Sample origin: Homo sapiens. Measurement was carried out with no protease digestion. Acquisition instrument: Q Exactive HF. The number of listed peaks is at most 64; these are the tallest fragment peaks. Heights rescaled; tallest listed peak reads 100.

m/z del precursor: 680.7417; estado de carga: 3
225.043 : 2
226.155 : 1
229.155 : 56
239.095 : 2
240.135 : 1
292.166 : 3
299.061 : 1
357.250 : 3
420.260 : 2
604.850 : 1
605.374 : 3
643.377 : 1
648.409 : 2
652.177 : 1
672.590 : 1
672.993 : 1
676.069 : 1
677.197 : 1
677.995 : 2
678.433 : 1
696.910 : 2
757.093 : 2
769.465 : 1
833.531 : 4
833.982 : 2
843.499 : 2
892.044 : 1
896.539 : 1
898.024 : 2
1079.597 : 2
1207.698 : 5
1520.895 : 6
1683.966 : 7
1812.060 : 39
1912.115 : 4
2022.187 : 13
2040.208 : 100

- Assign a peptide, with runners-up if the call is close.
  {"KENLRKFYKGKKYKPL": "almost certain, 99%"}

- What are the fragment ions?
  - y2 +PL, 229.155
- y3 +K, 357.250
- y5 +KY, 648.409
- y7 +GK, 833.531
- y14^2, 892.044
- y15 +E, 1912.115
- b6, 769.465
- b8 +FY, 1079.597
- b9 +K, 1207.698
- b11^2 +GK, 696.910
- b12 +K, 1520.895
- b13 +Y, 1683.966
- b14 +K, 1812.060
- b2-H2O, 240.135
- b13-NH3^2, 833.982
- b14-NH3^2, 898.024
- precursor, 2040.208
- int(KP), 226.155
- int(YK), 292.166
- int(KKY), 420.260

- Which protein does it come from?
  Large ribosomal subunit protein uL29 (RPL35, P42766), residues 66 to 81.

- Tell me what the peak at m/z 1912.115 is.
  m/z 1912.115 is identified as y15, representing the last 15 residues (ENLRKFYKGKKYKPL), charge 1+.